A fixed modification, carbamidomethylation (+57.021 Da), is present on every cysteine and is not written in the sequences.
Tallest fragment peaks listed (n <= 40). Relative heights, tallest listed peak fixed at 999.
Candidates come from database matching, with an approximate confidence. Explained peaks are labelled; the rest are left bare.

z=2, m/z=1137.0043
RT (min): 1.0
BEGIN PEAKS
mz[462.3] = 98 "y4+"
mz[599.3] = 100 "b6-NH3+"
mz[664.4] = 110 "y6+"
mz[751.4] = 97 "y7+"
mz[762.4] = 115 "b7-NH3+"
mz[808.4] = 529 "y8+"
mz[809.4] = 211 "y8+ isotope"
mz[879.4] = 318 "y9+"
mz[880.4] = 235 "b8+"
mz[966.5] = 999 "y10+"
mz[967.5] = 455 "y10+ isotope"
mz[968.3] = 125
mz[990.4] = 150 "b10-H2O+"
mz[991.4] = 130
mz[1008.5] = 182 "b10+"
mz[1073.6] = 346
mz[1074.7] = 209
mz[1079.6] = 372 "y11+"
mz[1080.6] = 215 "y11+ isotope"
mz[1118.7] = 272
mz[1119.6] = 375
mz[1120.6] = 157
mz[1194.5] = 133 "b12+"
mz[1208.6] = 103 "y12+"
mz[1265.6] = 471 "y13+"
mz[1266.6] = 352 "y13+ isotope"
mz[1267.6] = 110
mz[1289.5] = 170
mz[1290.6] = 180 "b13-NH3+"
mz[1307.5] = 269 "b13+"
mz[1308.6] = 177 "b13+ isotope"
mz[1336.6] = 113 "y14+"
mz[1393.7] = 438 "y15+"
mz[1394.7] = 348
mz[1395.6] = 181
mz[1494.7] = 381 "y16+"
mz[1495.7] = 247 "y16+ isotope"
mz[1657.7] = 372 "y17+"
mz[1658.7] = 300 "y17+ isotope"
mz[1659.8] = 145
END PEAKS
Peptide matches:
* DNADSIYTGAGEISAGSSDLSSR (prob. 99%)
Modified residues: none; Formula: C91H145N27O41; Calculated monoisotopic mass: 2272.0091 Da; Bonds covered: 13 of 22; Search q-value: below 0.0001; Order taken from the database: D1-I6, S18-D19, L20-R23

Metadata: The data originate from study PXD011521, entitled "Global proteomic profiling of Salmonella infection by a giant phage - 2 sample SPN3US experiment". Proteolytic enzyme: trypsin. Spectrometer: LTQ Orbitrap Velos. MS2 resolution: low (0.5 m/z tolerance).